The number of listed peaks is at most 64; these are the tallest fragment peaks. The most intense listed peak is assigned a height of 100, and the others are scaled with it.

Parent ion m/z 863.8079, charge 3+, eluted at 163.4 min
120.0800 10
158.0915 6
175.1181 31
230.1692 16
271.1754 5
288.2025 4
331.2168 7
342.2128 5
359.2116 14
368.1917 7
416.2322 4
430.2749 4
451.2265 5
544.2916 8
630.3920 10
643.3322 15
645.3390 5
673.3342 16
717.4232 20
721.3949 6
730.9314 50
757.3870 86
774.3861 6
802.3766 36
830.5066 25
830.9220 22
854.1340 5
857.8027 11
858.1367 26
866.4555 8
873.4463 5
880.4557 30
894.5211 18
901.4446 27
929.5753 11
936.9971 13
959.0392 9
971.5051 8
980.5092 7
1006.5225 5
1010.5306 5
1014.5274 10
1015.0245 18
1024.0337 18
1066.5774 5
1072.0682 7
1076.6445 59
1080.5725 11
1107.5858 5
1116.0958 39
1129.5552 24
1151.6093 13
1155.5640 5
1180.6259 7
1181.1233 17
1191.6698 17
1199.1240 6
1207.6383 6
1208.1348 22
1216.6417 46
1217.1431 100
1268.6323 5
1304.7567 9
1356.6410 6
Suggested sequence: (tmt)-EGQEEVLDRLDFVLSSLAALR
Certainty: 99%
Mods: a TMT 6/10/11-plex tag on the N-terminus; Precursor mass error: +0.2 ppm; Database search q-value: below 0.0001; Protein: Regulator of microtubule dynamics protein 3 (RMDN3, A0ABI7XJ25); Measured neutral mass: 2588.402 Da; Stretches of unproven order: none
Peak identities: 175.1181: y1+ +R, 288.2025: y2+ +L, 430.2749: y4+ +AA, 630.3920: y6+ +SL, 717.4232: y7+ +S, 830.5066: y8+ +L, 929.5753: y9+ +V, 1076.6445: y10+ +F, 1191.6698: y11+ +D, 1304.7567: y12+ +L, 730.9314: y13++ +R, 894.5211: y16++ +VLD, 959.0392: y17++ +E, 359.2116: b1+ +(tmt)-E, 416.2322: b2+ +G, 544.2916: b3+ +Q, 673.3342: b4+ +E, 802.3766: b5+ +E, 901.4446: b6+ +V, 1014.5274: b7+ +L, 1129.5552: b8+ +D, 643.3322: b9++ +R, 757.3870: b11++ +LD, 830.9220: b12++ +F, 880.4557: b13++ +V, 936.9971: b14++ +L, 980.5092: b15++ +S, 1024.0337: b16++ +S, 1080.5725: b17++ +L, 1116.0958: b18++ +A, 1151.6093: b19++ +A, 158.0915: y1-NH3+, 271.1754: y2-NH3+, 342.2128: y3-NH3+, 1268.6323: b9-NH3+, 971.5051: b15-H2O++, 1015.0245: b16-H2O++, 1107.5858: b18-NH3++, 331.2168: a1+, 645.3390: a4+, 774.3861: a5+, 873.4463: a6+, 857.8027: prec-H2O+++, 858.1367: prec-NH3+++, 120.0800: immonium F, 230.1692: tag ion

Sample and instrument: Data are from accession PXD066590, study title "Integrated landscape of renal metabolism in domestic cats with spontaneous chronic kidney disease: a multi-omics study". The sample originates from Felis catus. Recorded for this sample: material: kidney medulla. Proteolysis was carried out with trypsin. Acquisition instrument: Orbitrap Fusion Lumos.